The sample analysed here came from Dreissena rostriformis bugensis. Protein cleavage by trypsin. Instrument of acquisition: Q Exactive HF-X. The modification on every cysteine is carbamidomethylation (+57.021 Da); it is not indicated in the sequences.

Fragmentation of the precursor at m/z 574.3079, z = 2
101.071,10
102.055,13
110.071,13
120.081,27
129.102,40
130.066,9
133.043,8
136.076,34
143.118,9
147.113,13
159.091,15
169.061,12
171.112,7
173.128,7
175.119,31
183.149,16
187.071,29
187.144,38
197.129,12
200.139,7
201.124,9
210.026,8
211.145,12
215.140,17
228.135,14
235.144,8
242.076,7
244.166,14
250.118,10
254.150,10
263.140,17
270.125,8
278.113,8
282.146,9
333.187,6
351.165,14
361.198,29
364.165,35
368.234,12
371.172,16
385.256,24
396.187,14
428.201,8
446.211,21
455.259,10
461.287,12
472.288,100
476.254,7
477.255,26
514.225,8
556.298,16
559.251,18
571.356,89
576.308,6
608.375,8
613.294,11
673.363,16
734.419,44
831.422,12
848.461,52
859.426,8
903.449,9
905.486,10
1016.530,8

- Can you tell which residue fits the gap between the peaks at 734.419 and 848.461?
  A gap of 114.042 fits asparagine (N), residue mass 114.043.

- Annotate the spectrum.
  y1 +R: 175.119
y3 +PI: 385.256
y4 +S: 472.288
y5 +V: 571.356
y6 +Y: 734.419
y7 +N: 848.461
b2 +EG: 187.071
y4-NH3: 455.259
b2-H2O: 169.061
b3-H2O: 282.146
b4-H2O: 396.187
b5-H2O: 559.251
a1: 102.055
GL-CO internal: 143.118
GL internal: 171.112
PI-CO internal: 183.149
LN-CO internal: 200.139
PI internal: 211.145
LN internal: 228.135
YV-CO internal: 235.144
NY-CO internal: 250.118
YV internal: 263.140
NY internal: 278.113
immonium Y: 136.076

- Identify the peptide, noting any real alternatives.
  EGLNYVSPIR
Probability: 0.99
Not ruled out: none